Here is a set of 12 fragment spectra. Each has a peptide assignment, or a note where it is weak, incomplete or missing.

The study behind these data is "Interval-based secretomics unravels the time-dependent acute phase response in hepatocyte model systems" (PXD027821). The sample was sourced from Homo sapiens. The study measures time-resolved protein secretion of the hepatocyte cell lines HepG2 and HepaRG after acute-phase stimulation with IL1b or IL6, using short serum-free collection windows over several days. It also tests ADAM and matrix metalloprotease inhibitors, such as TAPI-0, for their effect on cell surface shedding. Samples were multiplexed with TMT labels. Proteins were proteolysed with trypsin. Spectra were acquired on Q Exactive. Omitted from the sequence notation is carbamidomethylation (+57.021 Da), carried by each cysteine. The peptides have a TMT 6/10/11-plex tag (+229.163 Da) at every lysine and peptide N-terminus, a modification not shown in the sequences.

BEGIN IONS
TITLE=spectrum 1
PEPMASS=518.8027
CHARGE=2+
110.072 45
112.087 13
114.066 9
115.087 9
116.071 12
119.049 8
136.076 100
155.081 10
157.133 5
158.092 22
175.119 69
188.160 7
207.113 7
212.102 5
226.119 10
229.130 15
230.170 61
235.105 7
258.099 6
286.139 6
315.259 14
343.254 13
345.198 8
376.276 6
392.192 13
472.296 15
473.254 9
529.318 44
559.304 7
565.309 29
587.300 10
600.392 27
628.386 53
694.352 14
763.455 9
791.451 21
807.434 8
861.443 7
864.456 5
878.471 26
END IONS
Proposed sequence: IEGVYAR
Probability: 99%
Other candidates: none
Elemental formula: C44[13C]4H78N11[15N]O13; Mass error: -0.7 ppm; Explained intensity: 72%; Backbone bonds with an ion: 6 of 6; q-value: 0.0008; Residues whose order the peaks leave open: none
Annotation: 112.087 immonium R-NH3 | 136.076 immonium Y | 158.092 y1-NH3 | 175.119 y1 | 207.113 int. YA-CO | 229.130 y2-NH3 | 230.170 cleaved tag | 235.105 int. YA | 286.139 int. EGV | 315.259 a1 | 343.254 b1 | 392.192 y3-NH3 | 472.296 b2 | 529.318 b3 | 565.309 y5 | 600.392 a4 | 628.386 b4 | 694.352 y6 | 763.455 a5 | 791.451 b5

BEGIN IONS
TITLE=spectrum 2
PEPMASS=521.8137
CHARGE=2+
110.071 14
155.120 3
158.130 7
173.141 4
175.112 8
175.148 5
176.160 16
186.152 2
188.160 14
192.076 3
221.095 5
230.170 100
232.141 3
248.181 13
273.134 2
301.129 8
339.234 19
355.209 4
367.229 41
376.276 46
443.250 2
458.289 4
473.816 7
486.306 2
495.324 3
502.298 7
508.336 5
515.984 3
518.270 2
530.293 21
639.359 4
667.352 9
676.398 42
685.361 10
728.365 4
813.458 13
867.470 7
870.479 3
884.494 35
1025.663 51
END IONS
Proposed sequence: HTLSISR
Probability: 60%
Other candidates: another sequence or form (40%)
Annotation: 110.071 immonium H | 230.170 cleaved tag | 339.234 a1 | 367.229 b1 | 676.398 y6

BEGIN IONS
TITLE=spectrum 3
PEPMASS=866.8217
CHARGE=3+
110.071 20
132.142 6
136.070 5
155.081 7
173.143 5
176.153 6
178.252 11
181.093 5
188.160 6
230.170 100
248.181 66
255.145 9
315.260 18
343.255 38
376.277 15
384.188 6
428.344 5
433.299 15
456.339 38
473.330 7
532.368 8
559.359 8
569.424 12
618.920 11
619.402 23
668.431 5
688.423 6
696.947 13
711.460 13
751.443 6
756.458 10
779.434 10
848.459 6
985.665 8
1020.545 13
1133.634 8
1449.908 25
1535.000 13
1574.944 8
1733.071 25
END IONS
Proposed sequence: IIYCSPGLVPTANLNHSVGK
Probability: 99%
Other candidates: none
Elemental formula: C111[13C]8H194N28[15N]2O32S; Mass error: +1.1 ppm; Explained intensity: 55%; Backbone bonds with an ion: 10 of 19; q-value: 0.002; Residues whose order the peaks leave open: S5-G7, V9-N15, H16-S17
Annotation: 110.071 immonium H | 230.170 cleaved tag | 315.260 a1 | 343.255 b1 | 376.277 y1 | 384.188 int. PTAN | 428.344 a2 | 433.299 y2 | 456.339 b2 | 532.368 y3 | 619.402 b3 | 751.443 a4 | 756.458 y5 | 779.434 b4 | 848.459 b5-H2O | 1020.545 b7 | 1133.634 b8

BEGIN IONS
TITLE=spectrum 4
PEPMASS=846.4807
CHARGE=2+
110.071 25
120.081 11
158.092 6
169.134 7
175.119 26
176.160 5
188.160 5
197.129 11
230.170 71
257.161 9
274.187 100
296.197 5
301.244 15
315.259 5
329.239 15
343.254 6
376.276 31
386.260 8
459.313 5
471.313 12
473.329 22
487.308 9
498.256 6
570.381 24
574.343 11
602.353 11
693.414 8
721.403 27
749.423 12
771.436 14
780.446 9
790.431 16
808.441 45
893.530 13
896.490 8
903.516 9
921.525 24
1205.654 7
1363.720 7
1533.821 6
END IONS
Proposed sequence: VGTSFSIPVVSDVR
Probability: 99%
Other candidates: none
Elemental formula: C73[13C]4H127N18[15N]O23; Mass error: +0.7 ppm; Explained intensity: 74%; Backbone bonds with an ion: 9 of 13; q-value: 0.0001; Residues whose order the peaks leave open: P8-D12
Annotation: 120.081 immonium F | 158.092 y1-NH3 | 169.134 int. PV-CO | 175.119 y1 | 197.129 int. PV | 230.170 cleaved tag | 257.161 y2-NH3 | 274.187 y2 | 296.197 int. PVV | 301.244 a1 | 329.239 b1 | 386.260 b2 | 459.313 a3 | 487.308 b3 | 498.256 int. PVVSD | 574.343 b4 | 693.414 a5 | 721.403 b5 | 771.436 y7 | 780.446 a6 | 790.431 b6-H2O | 808.441 b6 | 893.530 a7 | 903.516 b7-H2O | 921.525 b7 | 1205.654 y11 | 1363.720 y13

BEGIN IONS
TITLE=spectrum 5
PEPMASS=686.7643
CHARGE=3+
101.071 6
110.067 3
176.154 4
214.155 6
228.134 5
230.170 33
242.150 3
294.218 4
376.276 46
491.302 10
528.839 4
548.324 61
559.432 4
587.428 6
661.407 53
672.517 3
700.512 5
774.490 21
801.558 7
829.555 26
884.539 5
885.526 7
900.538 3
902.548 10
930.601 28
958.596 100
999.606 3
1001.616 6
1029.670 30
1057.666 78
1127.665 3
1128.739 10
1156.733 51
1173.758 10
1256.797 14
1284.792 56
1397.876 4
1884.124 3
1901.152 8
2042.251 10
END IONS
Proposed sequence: KLEEVVQILGDK
Probability: 99%
Other candidates: none
Elemental formula: C85[13C]12H167N18[15N]3O26; Mass error: +0.3 ppm; Explained intensity: 93%; Backbone bonds with an ion: 11 of 11; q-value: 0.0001; Residues whose order the peaks leave open: none
Annotation: 101.071 immonium Q | 214.155 int. QI-CO | 228.134 int. VQ | 230.170 cleaved tag | 242.150 int. QI | 294.218 b1^2+ | 376.276 y1 | 491.302 y2 | 548.324 y3 | 559.432 a1 | 587.428 b1 | 661.407 y4 | 672.517 a2 | 700.512 b2 | 774.490 y5 | 801.558 a3 | 829.555 b3 | 884.539 y6-H2O | 885.526 y6-NH3 | 902.548 y6 | 930.601 a4 | 958.596 b4 | 1001.616 y7 | 1029.670 a5 | 1057.666 b5 | 1128.739 a6 | 1156.733 b6 | 1256.797 a7 | 1284.792 b7 | 1397.876 b8

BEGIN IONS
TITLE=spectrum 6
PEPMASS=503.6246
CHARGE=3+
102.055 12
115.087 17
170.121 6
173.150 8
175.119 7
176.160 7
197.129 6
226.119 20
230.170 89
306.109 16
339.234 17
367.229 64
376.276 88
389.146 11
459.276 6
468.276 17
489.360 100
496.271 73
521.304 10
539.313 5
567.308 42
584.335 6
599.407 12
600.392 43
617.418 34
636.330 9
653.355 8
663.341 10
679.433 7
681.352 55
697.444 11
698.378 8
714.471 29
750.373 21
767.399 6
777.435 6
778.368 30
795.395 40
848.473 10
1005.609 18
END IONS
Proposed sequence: HEANNPQLK
Probability: 99%
Other candidates: none
Elemental formula: C60[13C]8H111N17[15N]2O19; Mass error: +0.5 ppm; Explained intensity: 82%; Backbone bonds with an ion: 8 of 8; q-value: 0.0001; Residues whose order the peaks leave open: none
Annotation: 102.055 immonium E | 226.119 int. PQ | 230.170 cleaved tag | 339.234 a1 | 367.229 b1 | 376.276 y1 | 468.276 a2 | 489.360 y2 | 496.271 b2 | 539.313 a3 | 567.308 b3 | 599.407 y3-H2O | 600.392 y3-NH3 | 617.418 y3 | 653.355 a4 | 663.341 b4-H2O | 681.352 b4 | 697.444 y4-NH3 | 714.471 y4 | 767.399 a5 | 778.368 b5-NH3 | 795.395 b5

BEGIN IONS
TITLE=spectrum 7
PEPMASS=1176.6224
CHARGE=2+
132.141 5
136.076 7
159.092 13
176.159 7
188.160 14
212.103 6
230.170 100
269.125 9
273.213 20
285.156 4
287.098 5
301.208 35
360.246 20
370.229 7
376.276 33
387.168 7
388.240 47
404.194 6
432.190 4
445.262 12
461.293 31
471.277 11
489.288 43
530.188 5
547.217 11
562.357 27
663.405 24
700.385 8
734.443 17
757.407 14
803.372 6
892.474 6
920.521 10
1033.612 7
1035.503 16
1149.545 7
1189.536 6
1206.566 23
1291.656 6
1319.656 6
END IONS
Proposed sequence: ASTPNGYDNGIIWATWK
Probability: 99%
Other candidates: none
Elemental formula: C103[13C]8H164N24[15N]2O30; Mass error: -0.6 ppm; Explained intensity: 90%; Backbone bonds with an ion: 14 of 16; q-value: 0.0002; Residues whose order the peaks leave open: P4-N5, Y7-D8
Annotation: 136.076 immonium Y | 159.092 immonium W | 212.103 int. PN | 230.170 cleaved tag | 269.125 int. PNG | 273.213 a1 | 285.156 int. NGI | 287.098 int. DNG | 301.208 b1 | 360.246 a2 | 370.229 b2-H2O | 376.276 y1 | 388.240 b2 | 432.190 int. PNGY | 461.293 a3 | 471.277 b3-H2O | 489.288 b3 | 547.217 int. PNGYD | 562.357 y2 | 663.405 y3 | 700.385 b5 | 734.443 y4 | 757.407 b6 | 920.521 y5 | 1033.612 y6 | 1035.503 b8 | 1149.545 b9 | 1189.536 b10-NH3 | 1206.566 b10 | 1291.656 a11 | 1319.656 b11

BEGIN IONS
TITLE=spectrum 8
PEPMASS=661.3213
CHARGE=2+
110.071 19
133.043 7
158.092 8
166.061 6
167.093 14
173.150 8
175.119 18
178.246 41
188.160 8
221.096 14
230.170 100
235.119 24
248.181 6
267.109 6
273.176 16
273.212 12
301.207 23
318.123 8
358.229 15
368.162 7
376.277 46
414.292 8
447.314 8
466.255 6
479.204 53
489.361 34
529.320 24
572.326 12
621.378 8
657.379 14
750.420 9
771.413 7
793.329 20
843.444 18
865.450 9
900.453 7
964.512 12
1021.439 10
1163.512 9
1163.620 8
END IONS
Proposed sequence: ALDQADSGCR
Probability: 99%
Other candidates: none
Elemental formula: C49[13C]4H89N16[15N]O20S; Mass error: -1.1 ppm; Explained intensity: 47%; Backbone bonds with an ion: 6 of 9; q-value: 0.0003; Residues whose order the peaks leave open: A5-D6, S7-C9
Annotation: 133.043 immonium C(cam) | 158.092 y1-NH3 | 175.119 y1 | 230.170 cleaved tag | 273.212 a1 | 301.207 b1 | 318.123 y2-NH3 | 414.292 b2 | 479.204 y4 | 529.320 b3 | 657.379 b4 | 793.329 y7 | 843.444 b6 | 1021.439 y9

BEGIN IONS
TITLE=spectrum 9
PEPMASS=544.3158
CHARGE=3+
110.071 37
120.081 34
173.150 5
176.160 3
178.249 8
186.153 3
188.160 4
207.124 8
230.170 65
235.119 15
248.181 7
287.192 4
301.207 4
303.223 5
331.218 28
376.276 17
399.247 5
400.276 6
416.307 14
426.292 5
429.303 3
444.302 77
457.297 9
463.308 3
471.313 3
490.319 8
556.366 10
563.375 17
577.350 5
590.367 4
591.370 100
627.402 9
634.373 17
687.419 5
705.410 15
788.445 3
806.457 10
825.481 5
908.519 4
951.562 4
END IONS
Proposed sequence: TIFPHTAGSNK
Probability: 99%
Other candidates: none
Elemental formula: C68[13C]8H121N17[15N]2O20; Mass error: +0.7 ppm; Explained intensity: 83%; Backbone bonds with an ion: 9 of 10; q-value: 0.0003; Residues whose order the peaks leave open: P4-H5
Annotation: 110.071 immonium H | 120.081 immonium F | 207.124 int. PH-CO | 230.170 cleaved tag | 235.119 int. PH | 303.223 a1 | 331.218 b1 | 376.276 y1 | 416.307 a2 | 426.292 b2-H2O | 444.302 b2 | 490.319 y2 | 563.375 a3 | 577.350 y3 | 591.370 b3 | 634.373 y4 | 705.410 y5 | 788.445 y6-H2O | 806.457 y6 | 825.481 b5 | 908.519 b6-H2O

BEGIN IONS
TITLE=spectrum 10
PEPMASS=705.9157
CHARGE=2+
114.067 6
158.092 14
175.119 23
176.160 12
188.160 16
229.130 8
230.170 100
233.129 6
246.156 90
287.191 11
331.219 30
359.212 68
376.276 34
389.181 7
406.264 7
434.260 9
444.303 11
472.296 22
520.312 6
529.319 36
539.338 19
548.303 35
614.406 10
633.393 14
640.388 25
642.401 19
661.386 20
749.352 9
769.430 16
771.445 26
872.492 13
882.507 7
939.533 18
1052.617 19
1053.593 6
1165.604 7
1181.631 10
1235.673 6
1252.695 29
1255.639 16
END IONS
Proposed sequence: ELGIETYK
Probability: 65%
Other candidates: ELGLETYK (35%)
I/L variants: identical fragment masses.
Annotation for the leading candidate: 230.170 cleaved tag | 331.219 a1 | 359.212 b1 | 376.276 y1 | 444.303 a2 | 472.296 b2 | 529.319 b3 | 539.338 y2 | 614.406 a4 | 640.388 y3 | 642.401 b4 | 769.430 y4 | 771.445 b5 | 872.492 b6 | 882.507 y5 | 939.533 y6 | 1052.617 y7

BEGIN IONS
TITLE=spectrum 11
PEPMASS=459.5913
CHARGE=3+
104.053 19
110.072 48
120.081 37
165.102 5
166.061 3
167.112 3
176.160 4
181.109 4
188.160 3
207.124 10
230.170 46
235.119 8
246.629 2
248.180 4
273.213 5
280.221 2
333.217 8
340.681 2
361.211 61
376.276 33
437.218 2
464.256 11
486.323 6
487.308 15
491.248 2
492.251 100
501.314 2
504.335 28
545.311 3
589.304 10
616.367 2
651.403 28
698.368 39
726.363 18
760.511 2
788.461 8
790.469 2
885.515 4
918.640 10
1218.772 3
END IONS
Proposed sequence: MMPHFQK
Probability: 99%
Other candidates: none
Elemental formula: C57[13C]8H103N13[15N]2O13S2; Mass error: +0.8 ppm; Explained intensity: 90%; Backbone bonds with an ion: 6 of 6; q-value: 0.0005; Residues whose order the peaks leave open: none
Annotation: 104.053 immonium M | 110.072 immonium H | 120.081 immonium F | 207.124 int. PH-CO | 230.170 cleaved tag | 235.119 int. PH | 333.217 a1 | 361.211 b1 | 376.276 y1 | 437.218 b5^2+ | 464.256 a2 | 486.323 y2-H2O | 487.308 y2-NH3 | 492.251 b2 | 504.335 y2 | 589.304 b3 | 651.403 y3 | 698.368 a4 | 726.363 b4 | 788.461 y4 | 885.515 y5

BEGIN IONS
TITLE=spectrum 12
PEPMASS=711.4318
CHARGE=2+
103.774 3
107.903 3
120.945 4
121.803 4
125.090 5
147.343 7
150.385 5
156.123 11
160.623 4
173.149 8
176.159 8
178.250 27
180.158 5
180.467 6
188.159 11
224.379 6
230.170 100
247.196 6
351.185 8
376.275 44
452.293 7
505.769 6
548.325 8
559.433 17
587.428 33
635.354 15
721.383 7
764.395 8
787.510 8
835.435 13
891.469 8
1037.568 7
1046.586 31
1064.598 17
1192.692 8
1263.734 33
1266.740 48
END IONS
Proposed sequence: KAESGDK
Probability: 98%
Other candidates: none
Elemental formula: C53[13C]12H111N12[15N]3O19; Mass error: -0.3 ppm; Explained intensity: 51%; Backbone bonds with an ion: 5 of 6; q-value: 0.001; Residues whose order the peaks leave open: G5-D6
Annotation: 230.170 cleaved tag | 376.275 y1 | 548.325 y3 | 559.433 a1 | 587.428 b1 | 635.354 y4 | 764.395 y5 | 787.510 b3 | 835.435 y6 | 1046.586 b6